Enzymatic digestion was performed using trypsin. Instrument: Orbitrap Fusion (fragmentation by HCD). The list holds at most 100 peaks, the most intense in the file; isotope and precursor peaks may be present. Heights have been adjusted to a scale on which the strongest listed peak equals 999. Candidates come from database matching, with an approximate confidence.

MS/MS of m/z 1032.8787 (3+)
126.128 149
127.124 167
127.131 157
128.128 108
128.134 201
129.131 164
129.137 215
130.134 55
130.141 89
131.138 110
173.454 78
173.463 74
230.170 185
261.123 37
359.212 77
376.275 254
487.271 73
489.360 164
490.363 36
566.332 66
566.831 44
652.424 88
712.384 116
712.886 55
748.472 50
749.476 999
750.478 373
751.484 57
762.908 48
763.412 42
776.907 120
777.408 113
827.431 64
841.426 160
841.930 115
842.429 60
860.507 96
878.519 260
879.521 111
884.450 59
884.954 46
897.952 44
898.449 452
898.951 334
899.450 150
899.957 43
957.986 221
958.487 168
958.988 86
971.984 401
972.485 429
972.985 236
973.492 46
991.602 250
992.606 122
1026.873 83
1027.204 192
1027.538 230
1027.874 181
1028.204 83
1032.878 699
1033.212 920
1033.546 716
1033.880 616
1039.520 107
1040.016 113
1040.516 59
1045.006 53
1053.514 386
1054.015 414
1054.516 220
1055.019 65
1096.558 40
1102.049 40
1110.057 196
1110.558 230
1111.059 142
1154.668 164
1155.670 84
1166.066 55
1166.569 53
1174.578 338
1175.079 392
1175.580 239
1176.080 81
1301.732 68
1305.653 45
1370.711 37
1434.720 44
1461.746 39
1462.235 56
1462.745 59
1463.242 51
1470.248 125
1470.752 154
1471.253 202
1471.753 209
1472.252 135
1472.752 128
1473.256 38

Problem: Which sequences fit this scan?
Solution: [+229.1629]-EQWTK[+229.1629]YEEENFYLEPYLK[+229.1629] (99%)

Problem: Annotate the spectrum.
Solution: 126.128 reporter ion, 127.124 reporter ion, 127.131 reporter ion, 128.128 reporter ion, 128.134 reporter ion, 129.131 reporter ion, 129.137 reporter ion, 130.134 reporter ion, 130.141 reporter ion, 131.138 reporter ion, 230.170 whole tag, 261.123 PY internal, 359.212 b1, 376.275 y1, 487.271 b2, 489.360 y2, 490.363 y2 M+1, 566.332 b5(2+), 566.831 b5(2+) M+1, 652.424 y3, 712.384 b7(2+), 712.886 b7(2+) M+1, 749.476 y4, 750.478 y4 M+1, 751.484 y4 M+2, 776.907 b8(2+), 777.408 b8(2+) M+1, 841.426 b9(2+), 841.930 b9(2+) M+1, 842.429 b9(2+) M+2, 860.507 y5-H2O, 878.519 y5, 879.521 y5 M+1, 898.449 b10(2+), 898.951 b10(2+) M+1, 899.450 b10(2+) M+2, 899.957 b10(2+) M+3, 971.984 b11(2+), 972.485 b11(2+) M+1, 972.985 b11(2+) M+2, 973.492 b11(2+) M+3, 991.602 y6, 992.606 y6 M+1, 1026.873 precursor-H2O(3+), 1027.204 precursor-NH3(3+), 1027.538 precursor-NH3(3+) M+1, 1027.874 precursor-NH3(3+) M+2, 1028.204 precursor-NH3(3+) M+3, 1032.878 precursor(3+), 1033.212 precursor(3+) M+1, 1033.546 precursor(3+) M+2, 1033.880 precursor(3+) M+3, 1045.006 b12-NH3(2+), 1053.514 b12(2+), 1054.015 b12(2+) M+1, 1054.516 b12(2+) M+2, 1055.019 b12(2+) M+3, 1110.057 b13(2+), 1110.558 b13(2+) M+1, 1111.059 b13(2+) M+2, 1154.668 y7, 1155.670 y7 M+1, 1166.066 b14-NH3(2+), 1166.569 b14-NH3(2+) M+1, 1174.578 b14(2+), 1175.079 b14(2+) M+1, 1175.580 b14(2+) M+2, 1176.080 b14(2+) M+3, 1301.732 y8

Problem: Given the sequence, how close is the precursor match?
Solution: Error +1.4 ppm vs. calculated m/z 1032.8773.

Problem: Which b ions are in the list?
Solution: b1, b2, b5, b7, b8, b9, b10, b11, b12, b13 and b14.